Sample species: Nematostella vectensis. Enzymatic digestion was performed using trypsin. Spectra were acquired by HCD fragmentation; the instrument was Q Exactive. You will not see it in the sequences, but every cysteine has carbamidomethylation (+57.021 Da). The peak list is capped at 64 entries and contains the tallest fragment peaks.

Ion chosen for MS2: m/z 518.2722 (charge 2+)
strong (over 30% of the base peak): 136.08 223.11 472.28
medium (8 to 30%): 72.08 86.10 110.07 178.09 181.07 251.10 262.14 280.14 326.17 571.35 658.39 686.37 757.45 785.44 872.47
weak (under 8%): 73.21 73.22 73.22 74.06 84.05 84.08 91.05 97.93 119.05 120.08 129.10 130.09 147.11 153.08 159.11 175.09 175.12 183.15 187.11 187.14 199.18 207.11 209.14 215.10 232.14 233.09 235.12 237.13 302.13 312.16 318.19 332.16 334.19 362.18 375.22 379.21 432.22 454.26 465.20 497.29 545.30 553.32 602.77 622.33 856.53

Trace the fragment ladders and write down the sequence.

The neutral mass is 1034.530 Da for the 2+ precursor at m/z 518.2722.

From the C-terminus, the y series, with water plus one proton (19.018) as its origin:
y1 147.11: +128.09 = K
y2 262.14: +115.03 = D
y3 375.22: +113.08 = L/I
y4 472.28: +97.06 = P
y5 571.35: +99.07 = V
y6 686.37: +115.02 = D
y7 785.44: +99.07 = V
y8 872.47: +87.03 = S
Whole peptide (MH+) minus the last y ion: 163.07 = Y

The b ladder begins at 1.007 (a proton) and is read from the N-terminus:
b2 251.10: +250.09 = a gap (could be S + Y, in either order)
b4 465.20: +214.10 = a gap (could be D + V, in either order)

Record: peptide YSVDVPLDK, matched; mass 1034.528 Da, calculated. Telling L from I takes more than these masses.

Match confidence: 99%
Identified fragments:
m/z 72.08: immonium V
m/z 84.08: immonium K-NH3
m/z 86.10: immonium L/I
m/z 129.10: y1-H2O
m/z 130.09: y1-NH3
m/z 136.08: immonium Y
m/z 147.11: y1
m/z 159.11: int(SV-CO)
m/z 187.11: int(SV)
m/z 215.10: int(VD)
m/z 223.11: a2
m/z 233.09: b2-H2O
m/z 251.10: b2
m/z 262.14: y2
m/z 302.13: int(SVD)
m/z 312.16: int(DVP)
m/z 326.17: int(PLD)
m/z 332.16: b3-H2O
m/z 375.22: y3
m/z 454.26: y4-H2O
m/z 465.20: b4
m/z 472.28: y4
m/z 571.35: y5
m/z 686.37: y6
m/z 785.44: y7
m/z 872.47: y8